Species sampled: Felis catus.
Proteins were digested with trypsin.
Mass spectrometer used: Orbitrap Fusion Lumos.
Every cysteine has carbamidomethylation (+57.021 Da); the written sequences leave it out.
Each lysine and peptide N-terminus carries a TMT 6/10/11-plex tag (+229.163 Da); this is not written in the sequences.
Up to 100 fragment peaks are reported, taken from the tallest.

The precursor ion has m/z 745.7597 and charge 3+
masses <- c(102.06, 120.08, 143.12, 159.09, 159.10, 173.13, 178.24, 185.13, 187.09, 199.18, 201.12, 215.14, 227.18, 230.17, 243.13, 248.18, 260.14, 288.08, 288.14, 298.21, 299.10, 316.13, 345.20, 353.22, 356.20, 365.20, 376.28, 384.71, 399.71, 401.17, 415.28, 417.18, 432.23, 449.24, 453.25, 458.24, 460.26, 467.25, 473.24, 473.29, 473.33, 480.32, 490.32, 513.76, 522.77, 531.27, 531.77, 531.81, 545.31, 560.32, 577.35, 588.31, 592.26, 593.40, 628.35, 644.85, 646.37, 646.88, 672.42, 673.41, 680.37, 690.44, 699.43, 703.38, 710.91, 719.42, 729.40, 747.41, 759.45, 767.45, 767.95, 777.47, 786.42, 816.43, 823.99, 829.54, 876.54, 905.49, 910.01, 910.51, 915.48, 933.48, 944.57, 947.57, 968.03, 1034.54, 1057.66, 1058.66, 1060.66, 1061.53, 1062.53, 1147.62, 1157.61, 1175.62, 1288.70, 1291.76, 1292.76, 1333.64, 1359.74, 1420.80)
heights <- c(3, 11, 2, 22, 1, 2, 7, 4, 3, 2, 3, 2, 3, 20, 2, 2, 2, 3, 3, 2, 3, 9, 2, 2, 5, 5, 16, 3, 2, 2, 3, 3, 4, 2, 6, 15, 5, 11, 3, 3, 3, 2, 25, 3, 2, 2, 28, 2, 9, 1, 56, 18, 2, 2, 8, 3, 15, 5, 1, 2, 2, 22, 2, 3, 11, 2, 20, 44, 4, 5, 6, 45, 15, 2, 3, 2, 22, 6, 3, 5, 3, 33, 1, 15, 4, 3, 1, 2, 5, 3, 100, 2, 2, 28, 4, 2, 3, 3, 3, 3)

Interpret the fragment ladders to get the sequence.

In neutral form, the 3+ precursor at m/z 745.7597 has a mass of 2234.257 Da.

y series read C-terminus first; origin at water plus a proton (19.018):
y1 376.28: +357.26 = K(+229.16)
y2 490.32: +114.04 = N
y3 577.35: +87.03 = S
y4 690.44: +113.09 = L/I
y5 777.47: +87.03 = S
y6 876.54: +99.07 = V
y7 947.57: +71.03 = A
y8 1060.66: +113.09 = L/I
How far from the last y ion to MH+? 1174.60 = an unassigned stretch

b series, N-terminal end first, starting from the mass of a proton (1.007):
b1 345.20: +344.19 = D with the terminal +229.16
b2 432.23: +87.03 = S
b3 545.31: +113.08 = L/I
b4 646.37: +101.06 = T
b5 747.41: +101.04 = T
b6 933.48: +186.07 = W
b7 1062.53: +129.05 = E
b8 1175.62: +113.09 = L/I
b9 1288.70: +113.08 = L/I
b10 1359.74: +71.04 = A

The matched sequence, DSITTWEILAVSLSNK, has a theoretical mass of 2234.256 Da. The steps do not tell L from I, so the letters chosen there are not shown by the ladders.

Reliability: 99%
Identified fragments:
  102.06 imm(E)
  159.09 imm(W)
  173.13 internal SI-28
  185.13 internal LA
  199.18 internal IL-28
  201.12 internal SI
  215.14 internal IT
  227.18 internal IL
  230.17 whole tag
  243.13 internal EI
  260.14 internal TW-28
  288.14 internal TW
  298.21 internal ILA
  316.13 internal WE
  345.20 b1
  376.28 y1
  417.18 internal TWE
  432.23 b2
  473.29 y2-17
  490.32 y2
  545.31 b3
  560.32 y3-17
  577.35 y3
  628.35 b4-18
  646.37 b4
  672.42 y4-18
  673.41 y4-17
  690.44 y4
  719.42 a5
  729.40 b5-18
  747.41 b5
  759.45 y5-18
  777.47 y5
  876.54 y6
  905.49 a6
  915.48 b6-18
  933.48 b6
  947.57 y7
  1034.54 a7
  1060.66 y8
  1062.53 b7
  1147.62 a8
  1157.61 b8-18
  1175.62 b8
  1288.70 b9
  1359.74 b10